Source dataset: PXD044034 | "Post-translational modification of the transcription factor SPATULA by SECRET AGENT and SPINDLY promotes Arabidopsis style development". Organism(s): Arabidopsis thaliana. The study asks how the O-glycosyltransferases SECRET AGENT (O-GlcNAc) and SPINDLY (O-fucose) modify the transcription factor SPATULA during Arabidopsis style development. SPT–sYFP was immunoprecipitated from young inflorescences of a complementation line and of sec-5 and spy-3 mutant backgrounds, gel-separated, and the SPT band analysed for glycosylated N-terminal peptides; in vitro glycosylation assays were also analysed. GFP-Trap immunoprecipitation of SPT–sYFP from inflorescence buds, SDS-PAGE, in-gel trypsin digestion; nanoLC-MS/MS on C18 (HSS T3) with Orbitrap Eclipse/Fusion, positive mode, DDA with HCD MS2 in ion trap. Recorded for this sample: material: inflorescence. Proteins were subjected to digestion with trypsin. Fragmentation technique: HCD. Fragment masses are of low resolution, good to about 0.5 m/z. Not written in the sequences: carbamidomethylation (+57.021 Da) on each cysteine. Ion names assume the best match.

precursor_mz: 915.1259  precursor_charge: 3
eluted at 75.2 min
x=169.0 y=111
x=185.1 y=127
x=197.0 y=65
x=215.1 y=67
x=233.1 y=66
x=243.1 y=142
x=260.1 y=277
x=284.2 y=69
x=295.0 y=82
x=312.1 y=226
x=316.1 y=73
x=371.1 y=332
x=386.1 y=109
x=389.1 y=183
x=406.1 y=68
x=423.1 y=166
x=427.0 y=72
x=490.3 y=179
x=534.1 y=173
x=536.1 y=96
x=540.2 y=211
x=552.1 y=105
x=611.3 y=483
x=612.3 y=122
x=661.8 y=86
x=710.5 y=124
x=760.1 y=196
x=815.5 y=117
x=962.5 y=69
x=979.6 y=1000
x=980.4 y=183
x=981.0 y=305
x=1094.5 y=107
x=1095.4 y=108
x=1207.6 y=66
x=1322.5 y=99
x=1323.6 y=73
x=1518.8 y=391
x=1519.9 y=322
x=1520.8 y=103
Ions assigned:
m/z 386.1: y3+ +PNR
m/z 611.3: y5+ +PK
m/z 710.5: y6+ +V
m/z 406.1: y7++ +T
m/z 979.6: y9+ +PA
m/z 490.3: y9++
m/z 1094.5: y10+ +D
m/z 1207.6: y11+ +I
m/z 661.8: y12++ +D
m/z 1518.8: y14+ +PV
m/z 389.1: b3+ +EMQ
m/z 552.1: b4+ +Y
m/z 1322.5: b11+
m/z 962.5: y9-NH3+
m/z 243.1: b2-H2O+
m/z 371.1: b3-H2O+
m/z 534.1: b4-H2O+
m/z 233.1: a2+
m/z 760.1: y14++ or b13-H2O++
m/z 612.3: y5+ 13C
m/z 980.4: y9+ 13C
m/z 1323.6: b11+ 13C
m/z 1519.9: y14+ 13C
Candidate sequences:
1) EMQYMIAVMQPVDIDPATVPKPNR, high, 99%
Mods: none
Chemical formula: C120H195N31O36S3
Precursor mass error: +0.6 ppm
Share of listed intensity explained: 67%
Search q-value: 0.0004
Observed mass: 2742.356 Da